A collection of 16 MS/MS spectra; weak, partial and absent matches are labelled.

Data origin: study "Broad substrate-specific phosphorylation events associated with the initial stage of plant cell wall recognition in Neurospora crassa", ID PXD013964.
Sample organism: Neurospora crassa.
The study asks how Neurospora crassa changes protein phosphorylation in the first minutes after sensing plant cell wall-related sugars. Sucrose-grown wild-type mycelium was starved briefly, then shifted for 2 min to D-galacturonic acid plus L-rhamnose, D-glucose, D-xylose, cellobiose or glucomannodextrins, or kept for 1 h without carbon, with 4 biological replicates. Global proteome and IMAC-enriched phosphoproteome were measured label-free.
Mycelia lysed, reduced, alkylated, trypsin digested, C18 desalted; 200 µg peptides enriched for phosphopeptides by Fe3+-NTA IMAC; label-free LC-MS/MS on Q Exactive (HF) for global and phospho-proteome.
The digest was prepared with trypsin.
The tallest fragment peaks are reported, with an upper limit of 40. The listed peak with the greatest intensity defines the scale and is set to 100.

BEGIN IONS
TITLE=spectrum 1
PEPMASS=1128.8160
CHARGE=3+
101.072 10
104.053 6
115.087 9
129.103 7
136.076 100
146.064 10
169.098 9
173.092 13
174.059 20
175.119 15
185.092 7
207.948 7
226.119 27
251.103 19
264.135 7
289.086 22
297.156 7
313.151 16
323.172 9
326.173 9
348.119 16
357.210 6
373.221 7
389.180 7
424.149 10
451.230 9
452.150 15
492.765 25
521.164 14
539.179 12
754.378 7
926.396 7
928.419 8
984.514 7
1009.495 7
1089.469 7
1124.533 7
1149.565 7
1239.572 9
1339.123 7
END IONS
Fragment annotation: 104.053 imm M; 136.076 imm Y; 146.064 a1; 174.059 b1; 175.119 y1; 185.092 internal-SP; 251.103 internal-YS; 289.086 b2; 357.210 y6²⁺; 373.221 y3; 424.149 a3; 452.150 b3; 492.765 y9²⁺; 539.179 b4; 754.378 y14-H3PO4²⁺; 984.514 y9; 1009.495 y20-H3PO4²⁺; 1124.533 y22-H3PO4²⁺; 1339.123 y26-H3PO4²⁺
Assignment: [Acetyl]-MDYSASINDTEHAAGSSPWGNS[Phospho]PSSSPRPTR [0.85]

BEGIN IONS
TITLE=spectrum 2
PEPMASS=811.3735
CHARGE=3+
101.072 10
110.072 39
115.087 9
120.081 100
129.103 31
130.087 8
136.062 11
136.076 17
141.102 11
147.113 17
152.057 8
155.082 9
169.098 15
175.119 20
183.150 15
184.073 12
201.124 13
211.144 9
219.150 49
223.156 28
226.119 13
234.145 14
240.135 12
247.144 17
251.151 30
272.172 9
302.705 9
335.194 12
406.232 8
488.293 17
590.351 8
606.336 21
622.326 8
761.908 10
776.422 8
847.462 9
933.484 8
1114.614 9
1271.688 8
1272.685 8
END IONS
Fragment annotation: 110.072 imm H; 120.081 imm F; 129.103 y1-H2O; 130.087 y1-NH3; 136.076 imm Y; 147.113 y1; 223.156 a2; 240.135 internal-PAA; 251.151 b2; 488.293 y4
Assignment: HIMSGSYDSFT[Phospho]PAAGLASAPMLK [0.15] / HIMSGSYDSFTPAAGLAS[Phospho]APMLK [0.15] / HIMSGSY[Phospho]DSFTPAAGLASAPMLK [0.15] / HIMS[Phospho]GSYDSFTPAAGLASAPMLK [0.05]

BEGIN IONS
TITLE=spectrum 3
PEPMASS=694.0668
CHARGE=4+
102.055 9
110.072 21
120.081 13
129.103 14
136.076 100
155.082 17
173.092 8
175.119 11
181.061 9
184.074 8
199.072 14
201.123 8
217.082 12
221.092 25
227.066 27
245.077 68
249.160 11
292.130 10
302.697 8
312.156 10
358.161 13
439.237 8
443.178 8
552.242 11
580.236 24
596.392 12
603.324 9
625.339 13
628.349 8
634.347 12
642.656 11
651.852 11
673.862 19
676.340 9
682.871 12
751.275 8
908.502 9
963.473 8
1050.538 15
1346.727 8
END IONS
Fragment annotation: 102.055 a1; 110.072 imm H; 120.081 imm F; 129.103 y1-H2O; 136.076 imm Y; 155.082 internal-AT-H2O; 173.092 internal-AT; 217.082 a2; 221.092 internal-YG; 227.066 b2-H2O; 245.077 b2; 292.130 internal-YGA; 358.161 b3; 439.237 internal-PPPF; 443.178 internal-PTDE; 580.236 internal-PTDEH; 625.339 y12-H3PO4²⁺; 673.862 y13-H3PO4²⁺; 908.502 y9-H3PO4; 963.473 y18-H3PO4²⁺; 1346.727 y13-H3PO4
Assignment: EDIYGATPTDEHPPPFPPRPTSS[Phospho]GK [0.40] / EDIYGATPTDEHPPPFPPRPTS[Phospho]SGK [0.35] / EDIYGATPTDEHPPPFPPRPT[Phospho]SSGK [0.15]

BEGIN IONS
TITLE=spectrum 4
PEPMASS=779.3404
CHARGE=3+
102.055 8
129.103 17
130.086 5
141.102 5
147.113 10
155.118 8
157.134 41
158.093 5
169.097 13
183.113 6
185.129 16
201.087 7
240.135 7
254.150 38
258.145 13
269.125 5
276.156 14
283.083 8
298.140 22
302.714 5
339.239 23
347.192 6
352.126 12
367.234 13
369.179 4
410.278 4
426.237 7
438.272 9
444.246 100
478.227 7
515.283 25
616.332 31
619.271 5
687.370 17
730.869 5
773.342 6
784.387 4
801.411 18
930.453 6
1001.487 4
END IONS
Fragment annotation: 102.055 imm E; 129.103 y1-H2O; 130.086 y1-NH3; 141.102 internal-AP-CO; 147.113 y1; 157.134 a2; 169.097 internal-AP; 185.129 b2; 201.087 internal-AE; 240.135 internal-APA; 254.150 b3-H3PO4; 258.145 y5²⁺; 276.156 y2; 298.140 internal-PAE; 347.192 y3; 352.126 b3; 367.234 b4-H3PO4; 369.179 internal-APAE; 426.237 y4-H2O; 438.272 b5-H3PO4; 444.246 y4; 515.283 y5; 616.332 y6; 619.271 b13-H3PO4²⁺; 687.370 y7; 773.342 prec-H2O³⁺; 784.387 y8-NH3; 801.411 y8; 930.453 y9; 1001.487 y10
Assignment: ALS[Phospho]LASTKGGS[Phospho]SDAENATAPAEK [0.30] / ALS[Phospho]LASTKGGSS[Phospho]DAENATAPAEK [0.30] / ALS[Phospho]LAS[Phospho]TKGGSSDAENATAPAEK [0.20] / ALS[Phospho]LAST[Phospho]KGGSSDAENATAPAEK [0.15]

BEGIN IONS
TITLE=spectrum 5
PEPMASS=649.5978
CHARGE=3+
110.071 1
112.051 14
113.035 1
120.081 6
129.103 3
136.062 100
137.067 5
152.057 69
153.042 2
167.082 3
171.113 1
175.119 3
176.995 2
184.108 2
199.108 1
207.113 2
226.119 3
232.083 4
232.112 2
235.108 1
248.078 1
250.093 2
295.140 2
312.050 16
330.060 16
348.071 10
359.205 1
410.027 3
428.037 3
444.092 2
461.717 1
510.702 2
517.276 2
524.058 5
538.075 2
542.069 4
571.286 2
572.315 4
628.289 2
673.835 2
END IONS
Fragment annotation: 110.071 imm H; 120.081 imm F; 175.119 y1; 207.113 a2; 235.108 b2; 572.315 y6; 673.835 y13-H3PO4²⁺
Assignment: FSST[Phospho]PQSQHS[Phospho]QPASAAR [0.40] / FSS[Phospho]TPQSQHS[Phospho]QPASAAR [0.20] / FSST[Phospho]PQS[Phospho]QHSQPASAAR [0.10] / FSS[Phospho]TPQS[Phospho]QHSQPASAAR [0.05]

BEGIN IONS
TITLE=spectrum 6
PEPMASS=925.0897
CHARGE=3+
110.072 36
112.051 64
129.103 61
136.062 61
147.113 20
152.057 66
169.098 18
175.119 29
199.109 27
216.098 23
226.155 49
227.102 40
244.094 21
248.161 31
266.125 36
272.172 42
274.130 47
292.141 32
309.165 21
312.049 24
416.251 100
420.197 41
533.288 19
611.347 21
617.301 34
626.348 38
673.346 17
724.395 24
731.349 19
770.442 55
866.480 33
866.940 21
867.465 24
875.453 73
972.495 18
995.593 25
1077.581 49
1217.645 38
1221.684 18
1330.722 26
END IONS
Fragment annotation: 129.103 y1-H2O; 147.113 y1; 248.161 y2; 416.251 y4; 611.347 y12²⁺; 724.395 y14²⁺; 770.442 y8; 995.593 y10; 1221.684 y12
Assignment: GSSQDAQS[Phospho]IQDEPEPEPKPASVPATK [0.40] / GSS[Phospho]QDAQSIQDEPEPEPKPASVPATK [0.25] / GS[Phospho]SQDAQSIQDEPEPEPKPASVPATK [0.20]

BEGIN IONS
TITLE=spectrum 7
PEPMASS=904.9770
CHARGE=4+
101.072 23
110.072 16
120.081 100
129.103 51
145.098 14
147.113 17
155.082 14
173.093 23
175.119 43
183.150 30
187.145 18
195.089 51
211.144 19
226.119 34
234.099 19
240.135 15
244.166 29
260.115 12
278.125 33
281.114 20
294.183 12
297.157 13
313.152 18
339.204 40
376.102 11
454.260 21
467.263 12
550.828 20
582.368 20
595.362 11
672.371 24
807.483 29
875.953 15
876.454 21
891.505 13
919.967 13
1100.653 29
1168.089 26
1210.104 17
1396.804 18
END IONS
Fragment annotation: 101.072 imm Q; 110.072 imm H; 129.103 y1-H2O; 145.098 a2; 147.113 y1; 155.082 b2-H2O; 173.093 b2; 226.119 b3-H2O; 244.166 y2; 294.183 internal-PPV; 297.157 internal-PAQ; 313.152 b4-H3PO4; 339.204 internal-PIQ; 467.263 internal-PIQQ; 550.828 y10²⁺; 582.368 y5; 595.362 internal-PIQQK; 807.483 y7; 1100.653 y10; 1396.804 y13
Assignment: ATAS[Phospho]PSPLSHTPIQSAPIQQKPAQPPVPQPIQPK [0.20] / ATASPS[Phospho]PLSHTPIQSAPIQQKPAQPPVPQPIQPK [0.15] / ATASPSPLSHT[Phospho]PIQSAPIQQKPAQPPVPQPIQPK [0.15] / ATASPSPLSHTPIQS[Phospho]APIQQKPAQPPVPQPIQPK [0.05]

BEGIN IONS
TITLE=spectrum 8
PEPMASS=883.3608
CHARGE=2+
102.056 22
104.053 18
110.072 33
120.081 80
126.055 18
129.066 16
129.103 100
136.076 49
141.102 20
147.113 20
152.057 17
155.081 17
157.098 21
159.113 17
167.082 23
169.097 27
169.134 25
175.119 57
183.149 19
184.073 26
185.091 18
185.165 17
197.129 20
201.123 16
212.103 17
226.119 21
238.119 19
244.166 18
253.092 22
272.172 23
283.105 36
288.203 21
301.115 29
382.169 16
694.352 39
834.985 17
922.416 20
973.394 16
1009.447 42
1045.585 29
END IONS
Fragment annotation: 102.056 imm E; 104.053 imm M; 184.073 b2-H2O; 288.203 y2; 922.416 y8; 1009.447 y9
Assignment: NSSSTS[Phospho]LSGAEMMDRL [0.20] / NSSST[Phospho]SLSGAEMMDRL [0.20] / NSSS[Phospho]TSLSGAEMMDRL [0.10] / NS[Phospho]SSTSLSGAEMMDRL [0.10]

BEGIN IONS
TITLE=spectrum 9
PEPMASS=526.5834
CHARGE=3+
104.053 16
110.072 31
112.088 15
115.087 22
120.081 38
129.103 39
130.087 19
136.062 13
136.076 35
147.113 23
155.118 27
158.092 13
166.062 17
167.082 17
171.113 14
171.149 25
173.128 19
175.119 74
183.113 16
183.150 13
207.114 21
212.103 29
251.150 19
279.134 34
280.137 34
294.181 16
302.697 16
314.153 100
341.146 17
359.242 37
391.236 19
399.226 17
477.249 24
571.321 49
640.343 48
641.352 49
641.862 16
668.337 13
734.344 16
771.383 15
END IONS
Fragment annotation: 110.072 imm H; 120.081 imm F; 129.103 y1-H2O; 130.087 y1-NH3; 147.113 y1; 251.150 b2; 294.181 y2; 391.236 y3
Assignment: IHADGTVS[Phospho]PTQPFK [0.75] / IHADGT[Phospho]VSPTQPFK [0.15]

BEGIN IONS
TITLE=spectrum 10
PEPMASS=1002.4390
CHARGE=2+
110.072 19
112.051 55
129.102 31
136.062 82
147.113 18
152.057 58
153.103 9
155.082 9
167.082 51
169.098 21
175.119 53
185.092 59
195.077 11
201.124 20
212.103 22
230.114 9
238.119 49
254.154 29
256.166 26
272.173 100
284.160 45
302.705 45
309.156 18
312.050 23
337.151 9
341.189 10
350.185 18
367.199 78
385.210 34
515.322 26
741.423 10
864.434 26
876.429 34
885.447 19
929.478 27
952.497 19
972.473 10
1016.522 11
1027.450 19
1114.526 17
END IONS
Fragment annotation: 167.082 b2-H2O; 169.098 internal-PA; 175.119 y1; 185.092 b2; 201.124 internal-VT; 212.103 internal-AAS-H2O; 230.114 internal-AAS; 256.166 a3; 272.173 y2; 284.160 b3; 341.189 y3-H3PO4; 367.199 b4-H2O; 385.210 b4; 929.478 y9-H3PO4; 1027.450 y9
Assignment: [Acetyl]-AAVTVS[Phospho]PAASPTSTTTS[Phospho]PR [0.45] / [Acetyl]-AAVTVSPAAS[Phospho]PTSTTTS[Phospho]PR [0.35]

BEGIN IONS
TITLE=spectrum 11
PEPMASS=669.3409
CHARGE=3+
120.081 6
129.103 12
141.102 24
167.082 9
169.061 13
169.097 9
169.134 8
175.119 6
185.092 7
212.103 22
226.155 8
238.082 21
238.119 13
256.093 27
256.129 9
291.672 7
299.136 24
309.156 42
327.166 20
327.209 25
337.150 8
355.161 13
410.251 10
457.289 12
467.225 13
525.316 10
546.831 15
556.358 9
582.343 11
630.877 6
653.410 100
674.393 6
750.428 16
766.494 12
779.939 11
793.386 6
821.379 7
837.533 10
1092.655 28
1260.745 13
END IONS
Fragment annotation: 169.097 b3-H2O²⁺; 175.119 y1; 226.155 b2; 291.672 y6²⁺; 582.343 y6; 750.428 y8
Assignment: KPEEPKAPT[Phospho]PTPAPAAAPR [0.30] / KPEEPKAPTPT[Phospho]PAPAAAPR [0.25]

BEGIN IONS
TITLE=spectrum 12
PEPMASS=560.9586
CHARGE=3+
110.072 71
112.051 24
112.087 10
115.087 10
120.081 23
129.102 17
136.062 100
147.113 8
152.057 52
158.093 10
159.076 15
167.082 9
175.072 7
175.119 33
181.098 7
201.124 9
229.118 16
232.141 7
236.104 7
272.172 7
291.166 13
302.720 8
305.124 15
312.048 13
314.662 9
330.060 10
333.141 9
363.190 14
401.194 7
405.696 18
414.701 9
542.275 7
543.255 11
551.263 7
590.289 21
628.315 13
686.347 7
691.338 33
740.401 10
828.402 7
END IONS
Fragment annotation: 112.087 imm R-NH3; 129.102 b2²⁺; 158.093 y1-NH3; 175.119 y1; 314.662 y8²⁺; 363.190 y9²⁺; 628.315 y8
Assignment: KKAS[Phospho]VPPPAPPGGGGGAR [0.60]

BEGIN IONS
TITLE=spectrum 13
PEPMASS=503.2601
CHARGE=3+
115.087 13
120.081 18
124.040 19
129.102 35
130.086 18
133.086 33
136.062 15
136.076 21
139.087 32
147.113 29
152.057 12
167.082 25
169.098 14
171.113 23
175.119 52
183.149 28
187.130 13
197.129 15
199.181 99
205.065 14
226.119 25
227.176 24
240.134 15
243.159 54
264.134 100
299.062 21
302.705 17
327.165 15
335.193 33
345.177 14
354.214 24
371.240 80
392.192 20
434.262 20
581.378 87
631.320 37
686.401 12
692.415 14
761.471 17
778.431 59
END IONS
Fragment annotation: 167.082 b2-H3PO4; 175.119 y1; 240.134 internal-PAA; 264.134 b3-H3PO4; 354.214 y3-NH3; 371.240 y3; 392.192 b4-H3PO4; 581.378 y5; 631.320 b7-H3PO4; 761.471 y7-H2O
Assignment: S[Phospho]PPQPAAPTPIPVR [0.98]

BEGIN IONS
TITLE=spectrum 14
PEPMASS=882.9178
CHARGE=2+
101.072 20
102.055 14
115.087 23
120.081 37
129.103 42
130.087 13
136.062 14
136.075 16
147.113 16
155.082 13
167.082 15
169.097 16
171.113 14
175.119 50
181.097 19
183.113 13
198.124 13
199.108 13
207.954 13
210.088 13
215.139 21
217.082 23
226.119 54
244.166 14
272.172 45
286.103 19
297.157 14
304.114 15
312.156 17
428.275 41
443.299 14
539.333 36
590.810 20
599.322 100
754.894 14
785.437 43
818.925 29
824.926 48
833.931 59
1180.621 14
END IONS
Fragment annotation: 101.072 imm Q; 102.055 imm E; 175.119 y1; 272.172 y2; 297.157 internal-PQA; 428.275 y3; 590.810 y11-NH3²⁺; 599.322 y11²⁺; 754.894 y14-H3PO4²⁺; 833.931 prec-H3PO4²⁺; 1180.621 y11-NH3
Assignment: ASS[Phospho]LEPQASLASDRPR [0.55] / ASSLEPQASLAS[Phospho]DRPR [0.20] / AS[Phospho]SLEPQASLASDRPR [0.10]

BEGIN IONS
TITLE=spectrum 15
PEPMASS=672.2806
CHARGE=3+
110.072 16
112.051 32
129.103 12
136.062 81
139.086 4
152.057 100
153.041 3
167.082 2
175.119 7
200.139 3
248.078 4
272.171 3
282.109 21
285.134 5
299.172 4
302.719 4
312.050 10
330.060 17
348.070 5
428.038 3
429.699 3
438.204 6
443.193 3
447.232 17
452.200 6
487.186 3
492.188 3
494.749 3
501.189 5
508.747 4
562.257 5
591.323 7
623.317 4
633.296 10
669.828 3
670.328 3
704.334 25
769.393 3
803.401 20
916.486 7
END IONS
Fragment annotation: 110.072 imm H; 167.082 b2-H3PO4; 175.119 y1; 282.109 b3-H3PO4; 447.232 y4; 501.189 b9-H3PO4²⁺; 562.257 y5; 633.296 y6; 669.828 y13-H3PO4²⁺; 670.328 y13-H3PO4²⁺ M+1; 704.334 y7; 769.393 y15-H3PO4²⁺; 803.401 y8; 916.486 y9
Assignment: S[Phospho]PDAKS[Phospho]ESHLVAADGQSR [0.55] / S[Phospho]PDAKSES[Phospho]HLVAADGQSR [0.45]

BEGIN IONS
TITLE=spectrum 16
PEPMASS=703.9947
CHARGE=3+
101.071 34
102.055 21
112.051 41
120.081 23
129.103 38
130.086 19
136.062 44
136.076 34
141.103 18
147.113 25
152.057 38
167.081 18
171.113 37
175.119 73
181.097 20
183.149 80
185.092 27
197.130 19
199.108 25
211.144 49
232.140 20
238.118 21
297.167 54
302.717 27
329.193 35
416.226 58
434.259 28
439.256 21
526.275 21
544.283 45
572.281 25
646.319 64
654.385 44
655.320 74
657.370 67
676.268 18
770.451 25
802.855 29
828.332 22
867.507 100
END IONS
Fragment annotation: 101.071 imm Q; 175.119 y1; 197.130 b2; 329.193 y6²⁺; 416.226 y4; 434.259 y8²⁺; 526.275 y5-H2O; 544.283 y5; 657.370 y6; 676.268 b7; 770.451 y7; 867.507 y8
Assignment: VPS[Phospho]PSGAST[Phospho]PTTPLLQGPSR [0.25] / VPS[Phospho]PSGAS[Phospho]TPTTPLLQGPSR [0.10] / VPSPS[Phospho]GAST[Phospho]PTTPLLQGPSR [0.10] / VPSPSGAS[Phospho]T[Phospho]PTTPLLQGPSR [0.10]